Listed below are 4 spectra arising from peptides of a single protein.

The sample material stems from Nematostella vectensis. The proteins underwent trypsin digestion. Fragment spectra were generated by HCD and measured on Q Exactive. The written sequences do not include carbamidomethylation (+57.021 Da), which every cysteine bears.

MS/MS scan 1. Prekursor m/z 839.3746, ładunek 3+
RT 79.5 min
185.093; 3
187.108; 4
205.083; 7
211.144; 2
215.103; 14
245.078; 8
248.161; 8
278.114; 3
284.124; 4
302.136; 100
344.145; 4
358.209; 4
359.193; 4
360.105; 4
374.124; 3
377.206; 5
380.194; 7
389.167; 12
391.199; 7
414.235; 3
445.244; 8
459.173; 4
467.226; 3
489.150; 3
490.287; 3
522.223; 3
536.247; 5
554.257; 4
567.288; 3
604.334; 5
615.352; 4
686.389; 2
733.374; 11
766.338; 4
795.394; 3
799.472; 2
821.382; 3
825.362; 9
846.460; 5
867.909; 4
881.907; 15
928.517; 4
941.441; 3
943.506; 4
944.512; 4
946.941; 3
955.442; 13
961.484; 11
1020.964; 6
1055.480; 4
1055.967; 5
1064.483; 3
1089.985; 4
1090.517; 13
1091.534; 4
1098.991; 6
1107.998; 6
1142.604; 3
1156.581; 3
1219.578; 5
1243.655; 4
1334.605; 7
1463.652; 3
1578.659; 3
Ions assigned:
302.136 → y3
881.907 → b16 2+
955.442 → b17 2+
389.167 → y4
825.362 → b15 2+
205.083 → y2
380.194 → b3
1098.991 → b20-H2O 2+
1020.964 → b18 2+
1107.998 → b20 2+
1055.967 → b19-NH3 2+
536.247 → b5-H2O
284.124 → y3-H2O
554.257 → b5
1055.480 → b19-H2O 2+
766.338 → b7
467.226 → b4
185.093 → int SP
1064.483 → b19 2+
Call: LEHSSPDSRPDQGENLFMSSPGE - 0.99

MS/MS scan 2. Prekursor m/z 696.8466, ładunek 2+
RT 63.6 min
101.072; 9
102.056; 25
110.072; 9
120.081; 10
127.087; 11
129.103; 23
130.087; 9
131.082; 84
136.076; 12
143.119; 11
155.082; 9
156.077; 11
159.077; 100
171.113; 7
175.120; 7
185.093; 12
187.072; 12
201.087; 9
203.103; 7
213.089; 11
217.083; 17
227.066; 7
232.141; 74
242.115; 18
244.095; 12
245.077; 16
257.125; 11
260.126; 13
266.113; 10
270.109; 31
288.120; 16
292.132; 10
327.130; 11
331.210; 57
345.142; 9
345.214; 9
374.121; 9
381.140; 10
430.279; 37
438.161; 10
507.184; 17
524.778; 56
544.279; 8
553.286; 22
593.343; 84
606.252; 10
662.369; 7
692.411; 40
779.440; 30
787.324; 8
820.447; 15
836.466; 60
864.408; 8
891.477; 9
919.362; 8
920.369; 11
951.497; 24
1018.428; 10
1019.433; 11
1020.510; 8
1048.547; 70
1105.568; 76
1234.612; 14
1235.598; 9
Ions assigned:
159.077 → b2
593.343 → y5
131.082 → a2
1105.568 → y11
232.141 → y2
1048.547 → y10
836.466 → y8
331.210 → y3
524.778 → y10 2+
692.411 → y6
430.279 → y4
270.109 → b3-H2O
779.440 → y7
102.056 → imm E
951.497 → y9
553.286 → y11 2+
288.120 → b3
1234.612 → y12
260.126 → a3
187.072 → int EG
136.076 → imm Y
185.093 → int PD-CO
327.130 → b4-H2O
127.087 → int GP-CO
213.089 → int PD
201.087 → int AE
155.082 → int GP
345.142 → b4
544.279 → y11-H2O 2+
175.120 → y1
Call: SAEGPDGSVYVVGR - 0.99

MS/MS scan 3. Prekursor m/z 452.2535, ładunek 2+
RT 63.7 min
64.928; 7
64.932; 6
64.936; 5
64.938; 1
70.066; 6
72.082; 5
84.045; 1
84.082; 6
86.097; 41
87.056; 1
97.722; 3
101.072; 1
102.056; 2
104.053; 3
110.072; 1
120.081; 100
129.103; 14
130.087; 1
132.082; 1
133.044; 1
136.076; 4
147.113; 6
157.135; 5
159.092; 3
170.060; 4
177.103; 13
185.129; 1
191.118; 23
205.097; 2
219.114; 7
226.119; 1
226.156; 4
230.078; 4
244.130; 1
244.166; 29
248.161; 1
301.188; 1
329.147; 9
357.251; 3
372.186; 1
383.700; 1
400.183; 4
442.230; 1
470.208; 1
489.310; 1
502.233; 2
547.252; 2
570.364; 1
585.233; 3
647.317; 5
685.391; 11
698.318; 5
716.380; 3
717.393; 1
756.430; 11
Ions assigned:
120.081 → imm F
86.097 → imm L/I
244.166 → y2
191.118 → a2
129.103 → y1-H2O
685.391 → y6
756.430 → y7
329.147 → int DNV
219.114 → b2
147.113 → y1
70.066 → imm P
84.082 → imm K-NH3
72.082 → imm V
226.156 → y2-H2O
400.183 → int ADNV
230.078 → int DN
357.251 → y3
547.252 → b5
87.056 → imm N
570.364 → y5
130.087 → y1-NH3
442.230 → int DNVL
Call: FADNVLPK - 0.99

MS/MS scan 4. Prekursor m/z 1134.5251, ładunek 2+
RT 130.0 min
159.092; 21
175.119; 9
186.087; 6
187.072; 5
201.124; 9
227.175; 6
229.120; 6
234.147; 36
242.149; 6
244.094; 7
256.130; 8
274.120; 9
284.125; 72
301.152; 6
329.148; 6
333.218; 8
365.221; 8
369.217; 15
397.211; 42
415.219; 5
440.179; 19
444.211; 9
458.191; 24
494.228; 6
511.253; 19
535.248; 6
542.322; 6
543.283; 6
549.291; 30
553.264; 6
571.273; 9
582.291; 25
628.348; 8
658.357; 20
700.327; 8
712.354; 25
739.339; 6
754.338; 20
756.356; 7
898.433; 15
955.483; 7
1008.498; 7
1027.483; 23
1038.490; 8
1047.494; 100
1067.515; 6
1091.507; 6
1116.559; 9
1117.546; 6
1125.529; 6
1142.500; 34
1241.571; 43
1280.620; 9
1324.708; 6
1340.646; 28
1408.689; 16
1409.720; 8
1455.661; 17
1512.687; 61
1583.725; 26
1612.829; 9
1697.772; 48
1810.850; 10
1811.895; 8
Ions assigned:
1047.494 → y19 2+
284.125 → int PGE
1512.687 → y13
1697.772 → y15
1241.571 → b13
397.211 → int PGEI
234.147 → y2
1142.500 → y9
549.291 → y5
1340.646 → y11
1583.725 → y14
712.354 → y6
582.291 → int PGEINA
458.191 → b5
1027.483 → b11
159.092 → imm W
440.179 → b5-H2O
511.253 → int PGEIN
1455.661 → y12
898.433 → y7
1810.850 → y16
201.124 → int EV-CO
571.273 → b6
333.218 → y3
1038.490 → y19-H2O 2+
756.356 → b8
244.094 → int AGD
739.339 → b8-NH3
1125.529 → precursor-H2O 2+
553.264 → b6-H2O
229.120 → int EV
329.148 → b4
301.152 → a4
186.087 → int NA
543.283 → a6
187.072 → int GE
Call: SSPGEINAGDVVDEWYSEVSK - 0.99

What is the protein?
SCP domain-containing protein (NEMVEDRAFT_v1g214210, A7SLP0).

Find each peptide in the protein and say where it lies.
LEHSSPDSRPDQGENLFMSSPGE (46-68), SSPGEINAGDVVDEWYSEVSK (64-84), SAEGPDGSVYVVGR (114-127), FADNVLPK (138-145).

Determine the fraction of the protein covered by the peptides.
61 of 146 residues; coverage 42%.